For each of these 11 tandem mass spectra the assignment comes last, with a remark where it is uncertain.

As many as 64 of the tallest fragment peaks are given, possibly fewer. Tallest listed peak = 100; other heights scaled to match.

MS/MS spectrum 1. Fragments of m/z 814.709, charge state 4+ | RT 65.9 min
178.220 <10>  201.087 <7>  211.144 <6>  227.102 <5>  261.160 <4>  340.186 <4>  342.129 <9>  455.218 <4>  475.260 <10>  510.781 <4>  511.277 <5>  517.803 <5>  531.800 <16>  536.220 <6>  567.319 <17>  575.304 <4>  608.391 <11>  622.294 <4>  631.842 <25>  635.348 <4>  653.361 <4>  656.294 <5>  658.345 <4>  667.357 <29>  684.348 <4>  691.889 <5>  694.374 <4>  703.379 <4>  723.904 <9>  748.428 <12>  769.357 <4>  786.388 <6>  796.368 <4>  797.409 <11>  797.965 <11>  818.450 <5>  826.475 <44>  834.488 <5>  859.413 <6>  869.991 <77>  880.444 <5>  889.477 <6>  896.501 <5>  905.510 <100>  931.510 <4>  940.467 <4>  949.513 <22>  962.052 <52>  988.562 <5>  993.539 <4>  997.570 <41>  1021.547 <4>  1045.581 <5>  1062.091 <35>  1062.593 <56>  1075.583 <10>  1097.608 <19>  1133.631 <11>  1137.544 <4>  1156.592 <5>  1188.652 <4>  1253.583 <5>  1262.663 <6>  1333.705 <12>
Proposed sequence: LQRPLPEDLAEALASGVILC[Carbamidomethyl]QLANQLR[Methyl]PR (confidence 70%); LQRPLPEDLAEALASGVILC[Carbamidomethyl]QLANQLRPR[Methyl] (confidence 5%)
Measured neutral mass: 3254.807 Da
Fragment matches, taking the likeliest candidate:
635.348	y10++
691.889	y11++
748.428	y12++
797.965	y13++
826.475	y14++
869.991	y15++
905.510	y16++
962.052	y17++
997.570	y18++
1062.091	y19++
1097.608	y20++
608.391	b5
834.488	b7
949.513	b8
475.260	b8++
1062.593	b9
531.800	b9++
1133.631	b10
567.319	b10++
1262.663	b11
631.842	b11++
1333.705	b12
667.357	b12++
723.904	b13++
896.501	y16-H2O++
988.562	y18-H2O++
931.510	b8-H2O
201.087	int. AE
211.144	int. PL
227.102	int. PE
340.186	int. LPE
342.129	int. PED

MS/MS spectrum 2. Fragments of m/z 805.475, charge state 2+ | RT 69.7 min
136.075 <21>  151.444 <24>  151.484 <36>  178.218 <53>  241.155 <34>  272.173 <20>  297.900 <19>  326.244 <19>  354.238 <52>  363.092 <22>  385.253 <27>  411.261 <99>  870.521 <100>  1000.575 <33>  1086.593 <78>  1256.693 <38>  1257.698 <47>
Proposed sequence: [Formyl]-VLLGLSEPIFQLPR (confidence 90%)
Measured neutral mass: 1608.935 Da
Fragment matches:
272.173	y2
385.253	y3
870.521	y7
1086.593	y9
1256.693	y11
241.155	b2
354.238	b3
411.261	b4
326.244	a3
1257.698	y11 isotope

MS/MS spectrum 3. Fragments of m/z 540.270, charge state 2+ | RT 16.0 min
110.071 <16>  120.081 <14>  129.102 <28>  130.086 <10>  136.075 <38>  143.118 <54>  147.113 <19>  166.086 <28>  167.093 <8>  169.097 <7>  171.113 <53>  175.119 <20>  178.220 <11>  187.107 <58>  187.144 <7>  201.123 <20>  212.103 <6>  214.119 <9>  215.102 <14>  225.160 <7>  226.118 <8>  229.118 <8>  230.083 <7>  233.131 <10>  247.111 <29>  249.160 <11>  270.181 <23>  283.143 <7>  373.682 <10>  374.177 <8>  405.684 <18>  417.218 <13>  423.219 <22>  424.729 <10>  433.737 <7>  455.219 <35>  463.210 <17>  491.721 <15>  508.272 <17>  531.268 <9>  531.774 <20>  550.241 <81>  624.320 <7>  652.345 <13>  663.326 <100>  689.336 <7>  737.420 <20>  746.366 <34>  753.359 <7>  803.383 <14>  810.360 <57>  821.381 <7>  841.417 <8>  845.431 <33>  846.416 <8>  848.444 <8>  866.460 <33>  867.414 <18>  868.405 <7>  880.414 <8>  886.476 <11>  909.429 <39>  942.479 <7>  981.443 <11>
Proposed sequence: AVVM[Oxidation]ISC[Propionamide]NR (confidence 75%)
Measured neutral mass: 1078.525 Da
Fragment matches:
175.119	y1
463.210	y3
550.241	y4
663.326	y5
810.360	y6
405.684	y6++
909.429	y7
455.219	y7++
171.113	b2
270.181	b3
417.218	b4
746.366	y6-CH4SO
373.682	y6-CH4SO++
845.431	y7-CH4SO
423.219	y7-CH4SO++
143.118	a2
508.272	p-CH4SO++
531.268	p-H2O++
201.123	int. IS
247.111	int. VM[Oxidation]

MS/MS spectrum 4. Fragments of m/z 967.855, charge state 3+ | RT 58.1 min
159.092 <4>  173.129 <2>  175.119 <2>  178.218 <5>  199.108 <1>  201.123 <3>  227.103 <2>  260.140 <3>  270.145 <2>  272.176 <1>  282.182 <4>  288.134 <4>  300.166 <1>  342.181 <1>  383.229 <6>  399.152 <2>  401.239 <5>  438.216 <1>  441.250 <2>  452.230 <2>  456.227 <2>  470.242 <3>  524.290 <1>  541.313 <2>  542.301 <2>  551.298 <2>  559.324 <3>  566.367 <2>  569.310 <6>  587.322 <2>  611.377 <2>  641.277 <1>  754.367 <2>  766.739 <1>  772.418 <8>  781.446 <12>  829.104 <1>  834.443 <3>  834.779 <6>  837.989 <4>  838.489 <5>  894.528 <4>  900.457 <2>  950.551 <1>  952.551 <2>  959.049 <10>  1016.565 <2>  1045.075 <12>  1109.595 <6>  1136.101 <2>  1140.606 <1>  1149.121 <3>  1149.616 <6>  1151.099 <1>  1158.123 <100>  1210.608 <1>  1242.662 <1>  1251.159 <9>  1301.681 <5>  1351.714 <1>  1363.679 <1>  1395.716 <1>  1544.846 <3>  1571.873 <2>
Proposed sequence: LSVTWPEGDELLPNEVR[Methyl]PAGTPIGALR (confidence 70%); LSVTWPEGDELLPNE[Methyl]VRPAGTPIGALR (confidence 15%)
Measured neutral mass: 2900.543 Da
Fragment matches, taking the likeliest candidate:
175.119	y1
952.551	y10
611.377	y12++
781.446	y15++
837.989	y16++
894.528	y17++
959.049	y18++
1016.565	y19++
1045.075	y20++
1109.595	y21++
1158.123	y22++
1251.159	y23++
1301.681	y24++
201.123	b2
401.239	b4
587.322	b5
1544.846	y15-NH3
1149.121	y22-H2O++
1149.616	y22-NH3++
1242.662	y23-NH3++
282.182	b3-H2O
383.229	b4-H2O
569.310	b5-H2O
173.129	a2
559.324	a5
199.108	int. TP
227.103	int. PE
260.140	int. TW-CO
288.134	int. TW
399.152	int. PEGD
641.277	int. PEGDEL
159.092	W immonium
838.489	y16++ isotope

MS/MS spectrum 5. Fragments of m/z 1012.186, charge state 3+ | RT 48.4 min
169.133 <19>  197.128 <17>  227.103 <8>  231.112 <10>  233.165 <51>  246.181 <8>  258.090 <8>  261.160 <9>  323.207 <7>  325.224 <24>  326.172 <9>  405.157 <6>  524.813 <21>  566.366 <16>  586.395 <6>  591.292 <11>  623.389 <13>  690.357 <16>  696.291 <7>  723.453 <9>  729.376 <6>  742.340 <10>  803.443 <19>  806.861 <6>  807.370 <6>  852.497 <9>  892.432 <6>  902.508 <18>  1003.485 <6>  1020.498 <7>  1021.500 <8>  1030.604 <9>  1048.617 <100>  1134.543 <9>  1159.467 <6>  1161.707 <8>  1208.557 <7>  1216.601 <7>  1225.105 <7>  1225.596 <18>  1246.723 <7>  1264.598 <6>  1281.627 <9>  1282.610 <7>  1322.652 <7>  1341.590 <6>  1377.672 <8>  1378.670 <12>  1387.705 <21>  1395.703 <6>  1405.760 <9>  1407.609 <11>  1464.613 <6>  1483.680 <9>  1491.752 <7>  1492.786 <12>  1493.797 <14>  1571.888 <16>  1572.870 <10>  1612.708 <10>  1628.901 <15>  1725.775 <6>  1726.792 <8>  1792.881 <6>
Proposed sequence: FIPVKPC[Carbamidomethyl]FYQN[Deamidated]FSDEIPVEHQVLVK (confidence 40%); FIPVKPC[Carbamidomethyl]FYQ[Deamidated]NFSDEIPVEHQVLVK (confidence 35%)
Measured neutral mass: 3033.536 Da
Fragment matches, taking the likeliest candidate:
246.181	y2
586.395	y5
723.453	y6
852.497	y7
1048.617	y9
524.813	y9++
1161.707	y10
1405.760	y12
1492.786	y13
1225.596	y20++
1387.705	y23++
261.160	b2
1030.604	y9-H2O
1216.601	y20-H2O++
1377.672	b11-H2O
1378.670	b11-NH3
1726.792	b14-H2O
233.165	a2
169.133	int. PV-CO
197.128	int. PV
258.090	int. PC[Carbamidomethyl]
325.224	int. PVK
326.172	int. PVE
591.292	int. PVEHQ
690.357	int. PVEHQV
729.376	int. PVKPC[Carbamidomethyl]F
1493.797	y13 isotope

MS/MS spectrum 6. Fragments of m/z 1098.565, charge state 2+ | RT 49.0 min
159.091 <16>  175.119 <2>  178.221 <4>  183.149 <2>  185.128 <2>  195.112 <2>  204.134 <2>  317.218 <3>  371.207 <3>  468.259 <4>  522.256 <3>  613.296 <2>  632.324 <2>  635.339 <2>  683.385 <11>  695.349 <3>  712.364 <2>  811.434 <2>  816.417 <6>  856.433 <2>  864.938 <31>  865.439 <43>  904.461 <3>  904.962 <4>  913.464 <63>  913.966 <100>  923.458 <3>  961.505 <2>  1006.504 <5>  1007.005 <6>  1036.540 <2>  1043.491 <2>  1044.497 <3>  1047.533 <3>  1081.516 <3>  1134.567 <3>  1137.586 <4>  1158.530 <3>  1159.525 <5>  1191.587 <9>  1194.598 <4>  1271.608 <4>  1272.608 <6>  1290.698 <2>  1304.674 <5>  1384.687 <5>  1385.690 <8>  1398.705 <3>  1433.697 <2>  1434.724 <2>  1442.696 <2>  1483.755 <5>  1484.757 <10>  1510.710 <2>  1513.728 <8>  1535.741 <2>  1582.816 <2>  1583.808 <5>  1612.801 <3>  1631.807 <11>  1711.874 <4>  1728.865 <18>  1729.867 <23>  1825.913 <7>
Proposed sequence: IAWPPPTELGSSGSALEE[Carbamidomethyl]GIK (confidence 35%); IAWPPPTELGSSGSALE[Carbamidomethyl]EGIK (confidence 35%)
Measured neutral mass: 2195.115 Da
Fragment matches, taking the likeliest candidate:
317.218	y3
632.324	y5
1047.533	y10
1134.567	y11
1191.587	y12
1304.674	y13
1433.697	y14
1631.807	y16
816.417	y16++
1728.865	y17
864.938	y17++
1825.913	y18
913.464	y18++
1006.504	y19++
185.128	b2
371.207	b3
468.259	b4
856.433	y17-NH3++
904.461	y18-H2O++
904.962	y18-NH3++
522.256	int. PPPTE
635.339	int. PPPTEL
159.091	W immonium
865.439	y17++ isotope
913.966	y18++ isotope
1007.005	y19++ isotope
1729.867	y17 isotope

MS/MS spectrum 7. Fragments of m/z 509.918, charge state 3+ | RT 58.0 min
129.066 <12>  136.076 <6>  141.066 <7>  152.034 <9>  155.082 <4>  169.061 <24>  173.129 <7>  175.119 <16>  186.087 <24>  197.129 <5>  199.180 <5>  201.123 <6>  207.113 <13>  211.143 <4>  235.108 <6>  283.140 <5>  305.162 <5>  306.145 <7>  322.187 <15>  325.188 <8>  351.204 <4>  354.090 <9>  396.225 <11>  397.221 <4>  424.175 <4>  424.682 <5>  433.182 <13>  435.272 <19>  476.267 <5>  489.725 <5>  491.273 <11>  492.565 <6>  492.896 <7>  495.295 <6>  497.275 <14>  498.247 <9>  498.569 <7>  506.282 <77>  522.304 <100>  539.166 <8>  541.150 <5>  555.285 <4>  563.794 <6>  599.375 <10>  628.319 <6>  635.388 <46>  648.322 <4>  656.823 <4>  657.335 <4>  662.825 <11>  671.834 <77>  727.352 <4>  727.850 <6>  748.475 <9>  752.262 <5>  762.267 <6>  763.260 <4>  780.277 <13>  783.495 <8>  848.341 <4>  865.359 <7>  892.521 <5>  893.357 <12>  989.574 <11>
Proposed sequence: GQSEDPGSLLSLFR, carrying a sodium ion in place of a proton (+21.982 Da) at an undetermined site (confidence 90%)
Measured neutral mass: 1526.732 Da
Fragment matches:
175.119	y1
322.187	y2
435.272	y3
522.304	y4
635.388	y5
748.475	y6
892.521	y8
989.574	y9
495.295	y9++
563.794	y10++
628.319	y11++
671.834	y12++
186.087	b2
539.166	b5
780.277	b8
893.357	b9
305.162	y2-NH3
555.285	y10-NH3++
662.825	y12-H2O++
727.352	y13-NH3++
169.061	b2-NH3
762.267	b8-H2O
763.260	b8-NH3
155.082	int. PG
173.129	int. SL-CO
201.123	int. SL
354.090	int. SED[Cation:Na]
727.850	y13-NH3++ isotope

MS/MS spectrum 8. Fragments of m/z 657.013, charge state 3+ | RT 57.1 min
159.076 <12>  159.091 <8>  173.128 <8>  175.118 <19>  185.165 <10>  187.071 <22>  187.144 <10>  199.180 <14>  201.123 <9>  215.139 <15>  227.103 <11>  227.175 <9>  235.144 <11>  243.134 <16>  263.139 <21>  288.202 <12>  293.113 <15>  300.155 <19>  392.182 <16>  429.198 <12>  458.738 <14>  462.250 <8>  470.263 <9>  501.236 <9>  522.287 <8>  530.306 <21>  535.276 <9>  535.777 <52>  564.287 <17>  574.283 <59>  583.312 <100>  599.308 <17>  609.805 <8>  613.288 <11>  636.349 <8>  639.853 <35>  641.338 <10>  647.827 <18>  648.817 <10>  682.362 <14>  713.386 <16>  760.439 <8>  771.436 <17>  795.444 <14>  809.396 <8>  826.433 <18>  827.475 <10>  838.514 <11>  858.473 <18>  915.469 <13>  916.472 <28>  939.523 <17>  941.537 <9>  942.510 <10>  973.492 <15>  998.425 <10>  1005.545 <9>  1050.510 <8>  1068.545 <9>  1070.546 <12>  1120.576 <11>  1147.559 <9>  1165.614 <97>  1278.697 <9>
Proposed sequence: DALEYVIPELNIHC[Propionamide]LR (confidence 90%)
Measured neutral mass: 1968.017 Da
Fragment matches:
175.118	y1
288.202	y2
462.250	y3
599.308	y4
826.433	y6
939.523	y7
470.263	y7++
1165.614	y9
583.312	y9++
1278.697	y10
639.853	y10++
187.071	b2
300.155	b3
429.198	b4
159.076	a2
392.182	int. EYV

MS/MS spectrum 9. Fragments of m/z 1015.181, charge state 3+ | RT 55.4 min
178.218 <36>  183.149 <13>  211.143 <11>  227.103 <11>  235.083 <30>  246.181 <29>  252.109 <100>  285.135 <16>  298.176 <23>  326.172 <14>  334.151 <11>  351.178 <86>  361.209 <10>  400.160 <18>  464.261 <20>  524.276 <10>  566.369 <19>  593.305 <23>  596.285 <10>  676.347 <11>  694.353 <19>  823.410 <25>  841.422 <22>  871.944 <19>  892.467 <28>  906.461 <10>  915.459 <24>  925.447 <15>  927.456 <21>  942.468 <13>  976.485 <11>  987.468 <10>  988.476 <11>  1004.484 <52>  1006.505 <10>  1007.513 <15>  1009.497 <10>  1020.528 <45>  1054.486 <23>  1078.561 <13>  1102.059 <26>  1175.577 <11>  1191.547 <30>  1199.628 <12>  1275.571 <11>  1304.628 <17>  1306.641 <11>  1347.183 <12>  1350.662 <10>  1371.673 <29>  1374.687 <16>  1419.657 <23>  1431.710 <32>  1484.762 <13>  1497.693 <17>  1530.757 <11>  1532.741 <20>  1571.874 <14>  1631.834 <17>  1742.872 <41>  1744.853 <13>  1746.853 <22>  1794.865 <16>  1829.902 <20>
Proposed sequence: NHVLETFYPISPIIDLHEC[Propionamide]NIYDVK (confidence 70%)
Measured neutral mass: 3042.521 Da
Fragment matches:
246.181	y2
361.209	y3
524.276	y4
925.447	y7
1054.486	y8
1191.547	y9
1304.628	y10
1419.657	y11
1532.741	y12
823.410	y13++
1742.872	y14
871.944	y14++
1829.902	y15
915.459	y15++
1020.528	y17++
1102.059	y18++
1347.183	y22++
252.109	b2
351.178	b3
464.261	b4
593.305	b5
694.353	b6
841.422	b7
1004.484	b8
906.461	y15-H2O++
235.083	b2-NH3
334.151	b3-NH3
676.347	b6-H2O
976.485	a8
1009.497	p-NH3+++
183.149	int. PI-CO
211.143	int. PI
298.176	int. PIS

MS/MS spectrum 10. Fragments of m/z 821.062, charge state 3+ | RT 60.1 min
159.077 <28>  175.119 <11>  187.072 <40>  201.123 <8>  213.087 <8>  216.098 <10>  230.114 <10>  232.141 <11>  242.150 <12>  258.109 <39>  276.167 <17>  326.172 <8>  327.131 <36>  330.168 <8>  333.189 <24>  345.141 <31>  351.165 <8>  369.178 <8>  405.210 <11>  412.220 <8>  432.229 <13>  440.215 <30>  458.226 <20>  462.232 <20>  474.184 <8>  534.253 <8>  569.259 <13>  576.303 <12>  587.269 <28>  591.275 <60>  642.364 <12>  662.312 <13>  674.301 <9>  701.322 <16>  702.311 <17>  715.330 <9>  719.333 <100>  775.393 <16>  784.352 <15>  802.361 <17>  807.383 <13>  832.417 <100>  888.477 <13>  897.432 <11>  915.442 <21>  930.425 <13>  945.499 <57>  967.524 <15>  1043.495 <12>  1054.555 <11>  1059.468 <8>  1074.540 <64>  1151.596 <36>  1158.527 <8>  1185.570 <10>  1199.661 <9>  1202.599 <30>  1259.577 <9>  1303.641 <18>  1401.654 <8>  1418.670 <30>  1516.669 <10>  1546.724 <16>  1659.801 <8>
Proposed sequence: DAASLESQLQDTQELLQEE[Carbamidomethyl]TR (confidence 45%); DAASLESQLQDTQELLQE[Carbamidomethyl]ETR (confidence 30%)
Measured neutral mass: 2460.164 Da
Fragment matches, taking the likeliest candidate:
175.119	y1
276.167	y2
462.232	y3
591.275	y4
719.333	y5
832.417	y6
945.499	y7
1074.540	y8
1202.599	y9
1303.641	y10
1418.670	y11
1546.724	y12
1659.801	y13
187.072	b2
258.109	b3
345.141	b4
458.226	b5
587.269	b6
674.301	b7
802.361	b8
915.442	b9
1043.495	b10
1158.527	b11
1259.577	b12
1516.669	b14
701.322	y5-H2O
702.311	y5-NH3
351.165	y5-H2O++
1185.570	y9-NH3
1401.654	y11-NH3
327.131	b4-H2O
440.215	b5-H2O
569.259	b6-H2O
784.352	b8-H2O
897.432	b9-H2O
159.077	a2
230.114	a3
201.123	int. SL
216.098	int. SQ
242.150	int. QL
330.168	int. SLE
474.184	int. DTQE

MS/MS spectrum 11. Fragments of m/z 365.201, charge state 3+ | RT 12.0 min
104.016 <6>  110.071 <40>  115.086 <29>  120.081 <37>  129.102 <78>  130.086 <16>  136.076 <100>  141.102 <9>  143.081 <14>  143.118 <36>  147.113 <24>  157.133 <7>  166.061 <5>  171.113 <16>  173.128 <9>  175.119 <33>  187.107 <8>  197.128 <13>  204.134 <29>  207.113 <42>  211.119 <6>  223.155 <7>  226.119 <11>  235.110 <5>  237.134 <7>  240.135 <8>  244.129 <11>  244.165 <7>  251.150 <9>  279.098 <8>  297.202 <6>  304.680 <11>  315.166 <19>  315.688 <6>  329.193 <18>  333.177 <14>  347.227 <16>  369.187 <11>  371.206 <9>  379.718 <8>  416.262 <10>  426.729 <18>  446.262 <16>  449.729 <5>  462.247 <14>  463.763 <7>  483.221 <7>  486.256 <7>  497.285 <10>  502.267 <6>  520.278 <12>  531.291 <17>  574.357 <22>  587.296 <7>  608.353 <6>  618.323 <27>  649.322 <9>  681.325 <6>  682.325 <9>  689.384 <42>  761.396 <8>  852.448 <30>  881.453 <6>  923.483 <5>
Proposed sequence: VAAYDKLE[Carbamidomethyl]K (confidence 75%)
Measured neutral mass: 1092.581 Da
Fragment matches:
147.113	y1
333.177	y2
446.262	y3
574.357	y4
689.384	y5
852.448	y6
426.729	y6++
923.483	y7
462.247	y7++
171.113	b2
129.102	y1-H2O
130.086	y1-NH3
315.166	y2-H2O
143.118	a2
520.278	int. YDKL
136.076	Y immonium

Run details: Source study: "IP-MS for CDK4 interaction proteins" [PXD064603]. Species: Homo sapiens. Flag immunoprecipitation-mass spectrometry was used to find proteins that interact with CDK4, seeking deubiquitinases that control CDK4 stability. HEK-293T cells were transfected with Flag-tagged CDK4 or an empty Flag vector and the anti-Flag pull-downs were compared. Conditions of this sample: strain: HEK-293T; material: cells; genotype: Flag-CDK4 overexpression; treatment: anti-Flag immunoprecipitation; time: 48 h after transfection; extract: Flag M2-agarose pull-down, SDS-PAGE. Peptides were produced with trypsin as the protease. Acquisition details: instrument Orbitrap Fusion Lumos, fragmentation HCD.